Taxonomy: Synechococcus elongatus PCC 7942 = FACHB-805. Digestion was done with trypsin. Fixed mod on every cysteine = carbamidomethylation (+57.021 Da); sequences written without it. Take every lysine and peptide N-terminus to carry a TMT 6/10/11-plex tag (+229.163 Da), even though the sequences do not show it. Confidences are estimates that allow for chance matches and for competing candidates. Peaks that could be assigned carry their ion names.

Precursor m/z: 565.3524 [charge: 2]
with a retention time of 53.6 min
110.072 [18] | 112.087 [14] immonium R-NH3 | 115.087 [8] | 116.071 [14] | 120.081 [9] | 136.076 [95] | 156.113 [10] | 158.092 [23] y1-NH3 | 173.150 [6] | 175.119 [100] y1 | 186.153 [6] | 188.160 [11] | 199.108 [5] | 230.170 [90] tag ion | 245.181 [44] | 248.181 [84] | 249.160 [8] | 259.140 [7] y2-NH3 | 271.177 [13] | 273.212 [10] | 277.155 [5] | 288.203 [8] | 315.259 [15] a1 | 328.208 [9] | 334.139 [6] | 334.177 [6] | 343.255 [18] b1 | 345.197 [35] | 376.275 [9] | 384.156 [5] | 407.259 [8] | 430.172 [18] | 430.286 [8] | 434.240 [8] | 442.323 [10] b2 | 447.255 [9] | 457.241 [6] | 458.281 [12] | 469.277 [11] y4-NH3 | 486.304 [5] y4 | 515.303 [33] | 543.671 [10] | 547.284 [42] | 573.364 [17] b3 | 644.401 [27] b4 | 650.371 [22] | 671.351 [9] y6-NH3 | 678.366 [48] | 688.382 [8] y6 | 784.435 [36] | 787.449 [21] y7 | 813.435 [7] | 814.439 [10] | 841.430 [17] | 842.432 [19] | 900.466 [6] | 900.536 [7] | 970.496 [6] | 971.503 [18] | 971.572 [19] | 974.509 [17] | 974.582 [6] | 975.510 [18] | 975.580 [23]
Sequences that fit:
  IVMAPLTR, 0.99
Modified residues: only the fixed ones | Chemical formula: C48[13C]4H93N12[15N]O12S | Monoisotopic mass: 1128.6892 Da | Share of listed intensity explained: 30% | Bond coverage: 5 of 7 | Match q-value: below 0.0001 | Neutral mass: 1128.690 Da
Probably co-isolated: DIGYYLR/2 at m/z 564.82, with y2 288.203, b2 458.281, b3 515.303, b4 678.366, y6 784.435, b5 841.430